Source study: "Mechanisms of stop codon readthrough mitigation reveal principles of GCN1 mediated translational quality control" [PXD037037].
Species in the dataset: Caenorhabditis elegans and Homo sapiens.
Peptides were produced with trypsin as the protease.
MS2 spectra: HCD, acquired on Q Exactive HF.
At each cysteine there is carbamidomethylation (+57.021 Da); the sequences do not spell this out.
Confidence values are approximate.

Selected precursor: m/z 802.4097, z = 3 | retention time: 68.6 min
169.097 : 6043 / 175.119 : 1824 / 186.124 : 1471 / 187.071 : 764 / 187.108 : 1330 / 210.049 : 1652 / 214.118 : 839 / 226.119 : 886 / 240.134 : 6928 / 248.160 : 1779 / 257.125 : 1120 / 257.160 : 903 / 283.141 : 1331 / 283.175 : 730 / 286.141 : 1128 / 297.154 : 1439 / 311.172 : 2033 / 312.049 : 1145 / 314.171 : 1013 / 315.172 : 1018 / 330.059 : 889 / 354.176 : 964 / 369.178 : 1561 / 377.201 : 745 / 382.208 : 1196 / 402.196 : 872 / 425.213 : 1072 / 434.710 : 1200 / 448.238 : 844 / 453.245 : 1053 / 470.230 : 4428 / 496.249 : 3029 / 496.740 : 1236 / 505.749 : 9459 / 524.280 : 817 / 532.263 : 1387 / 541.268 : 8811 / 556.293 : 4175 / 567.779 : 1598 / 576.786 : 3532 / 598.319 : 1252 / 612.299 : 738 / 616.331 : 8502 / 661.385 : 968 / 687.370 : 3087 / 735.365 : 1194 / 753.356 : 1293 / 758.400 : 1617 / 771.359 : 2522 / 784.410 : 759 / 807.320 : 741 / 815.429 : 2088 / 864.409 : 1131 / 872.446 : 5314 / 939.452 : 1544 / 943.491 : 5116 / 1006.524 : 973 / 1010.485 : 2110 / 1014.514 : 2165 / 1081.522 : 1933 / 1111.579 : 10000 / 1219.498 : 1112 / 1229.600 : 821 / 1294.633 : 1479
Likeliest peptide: VSSGAGSGPAPAAAAAAPAAGGAAPAAETK
ID confidence: 0.99
PTMs: none | Elemental formula: C101H165N31O37 | Calculated monoisotopic mass: 2404.1983 Da | Mass error: +3.7 ppm | Cleavage: one end was not made by the enzyme | Order not shown by the fragments: V1-S2, S3-A5, G6-A10, P11-A12, P25-A26, T29-K30
Peak labels:
169.097 : 6043 "b2-H2O" / 175.119 : 1824 "unassigned" / 186.124 : 1471 "unassigned" / 187.071 : 764 "unassigned" / 187.108 : 1330 "b2" / 210.049 : 1652 "unassigned" / 214.118 : 839 "internal AAA" / 226.119 : 886 "internal GPA" / 240.134 : 6928 "internal APA" / 248.160 : 1779 "y2" / 257.125 : 1120 "internal AAGG" / 257.160 : 903 "unassigned" / 283.141 : 1331 "unassigned" / 283.175 : 730 "unassigned" / 286.141 : 1128 "unassigned" / 297.154 : 1439 "internal PAAG" / 311.172 : 2033 "internal APAA" / 312.049 : 1145 "unassigned" / 314.171 : 1013 "unassigned" / 315.172 : 1018 "unassigned" / 330.059 : 889 "unassigned" / 354.176 : 964 "internal PAAGG" / 369.178 : 1561 "internal PAAE" / 377.201 : 745 "y3" / 382.208 : 1196 "internal PAAAA" / 402.196 : 872 "b5" / 425.213 : 1072 "internal PAAGGA" / 434.710 : 1200 "unassigned" / 448.238 : 844 "y4" / 453.245 : 1053 "internal PAAAAA" / 470.230 : 4428 "unassigned" / 496.249 : 3029 "unassigned" / 496.740 : 1236 "unassigned" / 505.749 : 9459 "unassigned" / 524.280 : 817 "unassigned" / 532.263 : 1387 "unassigned" / 541.268 : 8811 "unassigned" / 556.293 : 4175 "y13 2+" / 567.779 : 1598 "unassigned" / 576.786 : 3532 "unassigned" / 598.319 : 1252 "y6-H2O" / 612.299 : 738 "unassigned" / 616.331 : 8502 "y6" / 661.385 : 968 "unassigned" / 687.370 : 3087 "y7" / 735.365 : 1194 "unassigned" / 753.356 : 1293 "b10-H2O" / 758.400 : 1617 "y8" / 771.359 : 2522 "b10" / 784.410 : 759 "unassigned" / 807.320 : 741 "unassigned" / 815.429 : 2088 "y9" / 864.409 : 1131 "unassigned" / 872.446 : 5314 "y10" / 939.452 : 1544 "b12" / 943.491 : 5116 "y11" / 1006.524 : 973 "unassigned" / 1010.485 : 2110 "b13" / 1014.514 : 2165 "y12" / 1081.522 : 1933 "b14" / 1111.579 : 10000 "y13" / 1219.498 : 1112 "unassigned" / 1229.600 : 821 "unassigned" / 1294.633 : 1479 "b17"